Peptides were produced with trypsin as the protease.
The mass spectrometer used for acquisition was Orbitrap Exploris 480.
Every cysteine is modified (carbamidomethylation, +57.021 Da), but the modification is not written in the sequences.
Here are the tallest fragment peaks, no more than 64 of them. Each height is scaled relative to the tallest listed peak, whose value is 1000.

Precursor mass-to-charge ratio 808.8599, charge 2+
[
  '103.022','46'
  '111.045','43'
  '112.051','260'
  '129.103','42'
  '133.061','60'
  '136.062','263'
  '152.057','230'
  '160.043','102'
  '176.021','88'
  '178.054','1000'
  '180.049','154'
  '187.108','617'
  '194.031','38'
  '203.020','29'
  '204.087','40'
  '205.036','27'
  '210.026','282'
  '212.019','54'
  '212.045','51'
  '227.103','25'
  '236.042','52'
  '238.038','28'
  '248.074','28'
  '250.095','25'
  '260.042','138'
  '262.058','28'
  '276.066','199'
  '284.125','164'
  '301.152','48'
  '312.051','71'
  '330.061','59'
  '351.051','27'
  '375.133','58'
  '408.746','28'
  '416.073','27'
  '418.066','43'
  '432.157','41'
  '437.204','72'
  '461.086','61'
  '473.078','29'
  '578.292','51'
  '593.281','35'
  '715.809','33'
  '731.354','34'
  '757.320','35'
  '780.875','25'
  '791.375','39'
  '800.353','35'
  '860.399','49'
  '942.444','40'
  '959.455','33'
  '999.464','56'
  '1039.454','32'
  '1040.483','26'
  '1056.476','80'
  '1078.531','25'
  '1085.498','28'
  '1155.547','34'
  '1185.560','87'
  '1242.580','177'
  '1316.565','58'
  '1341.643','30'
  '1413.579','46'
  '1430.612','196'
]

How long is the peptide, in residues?
Its length is 15 residues.

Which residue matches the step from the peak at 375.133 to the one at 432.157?
Delta = 57.024; match: glycine (G) (residue mass 57.021).

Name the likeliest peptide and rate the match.
DCVGPEVEKACANPA (near certain)

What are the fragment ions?
187.11 is y2; 248.07 is a2; 276.07 is b2; 284.13 is y3-NH3; 301.15 is y3; 375.13 is b3; 432.16 is b4; 593.28 is y11^2+; 715.81 is b13^2+; 731.35 is y7; 757.32 is b7; 800.35 is prec-NH3^2+; 860.40 is y8; 942.44 is y9-NH3; 1085.50 is b10; 1185.56 is y11; 1242.58 is y12; 1316.57 is b12; 1341.64 is y13; 1413.58 is b13-NH3; 1430.61 is b13

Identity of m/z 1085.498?
m/z 1085.498, ion b10, the first 10 residues (DCVGPEVEKA), charge 1+.

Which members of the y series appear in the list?
y2, y3, y7, y8, y11, y12 and y13.

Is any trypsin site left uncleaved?
No cut occurred after K9, so the count is 1.

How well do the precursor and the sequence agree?
Computed m/z 808.8558, giving +5.1 ppm error.